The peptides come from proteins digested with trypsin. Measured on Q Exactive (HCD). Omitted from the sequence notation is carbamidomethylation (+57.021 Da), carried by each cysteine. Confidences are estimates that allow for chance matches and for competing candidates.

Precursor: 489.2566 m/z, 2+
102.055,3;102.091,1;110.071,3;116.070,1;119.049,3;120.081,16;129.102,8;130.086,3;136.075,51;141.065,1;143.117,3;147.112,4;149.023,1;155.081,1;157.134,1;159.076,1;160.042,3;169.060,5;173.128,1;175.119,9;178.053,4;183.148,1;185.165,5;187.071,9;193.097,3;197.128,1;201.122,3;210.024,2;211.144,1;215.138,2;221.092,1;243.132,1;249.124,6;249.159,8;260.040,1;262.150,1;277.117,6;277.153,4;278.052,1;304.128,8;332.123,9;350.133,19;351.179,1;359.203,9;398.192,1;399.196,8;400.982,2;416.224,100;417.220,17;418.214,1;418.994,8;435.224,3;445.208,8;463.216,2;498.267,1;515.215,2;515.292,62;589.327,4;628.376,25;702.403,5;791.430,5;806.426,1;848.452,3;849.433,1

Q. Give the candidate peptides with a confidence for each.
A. EGYLVGPSR
Est. probability: 0.99

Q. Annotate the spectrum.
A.
| m/z | ion |
|---|---|
| 175.119 | y1 |
| 262.150 | y2 |
| 359.203 | y3 |
| 416.224 | y4 |
| 515.292 | y5 |
| 628.376 | y6 |
| 848.452 | y8 |
| 187.071 | b2 |
| 350.133 | b3 |
| 463.216 | b4 |
| 399.196 | y4-NH3 |
| 498.267 | y5-NH3 |
| 169.060 | b2-H2O |
| 332.123 | b3-H2O |
| 445.208 | b4-H2O |
| 102.055 | a1 |
| 159.076 | a2 |
| 435.224 | a4 |
| 155.081 | GP internal |
| 193.097 | GY-CO internal |
| 221.092 | GY internal |
| 249.159 | YL-CO internal |
| 277.153 | YL internal |
| 136.075 | imm(Y) |

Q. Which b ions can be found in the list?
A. b2, b3 and b4.

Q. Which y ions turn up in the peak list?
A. y1, y2, y3, y4, y5, y6 and y8.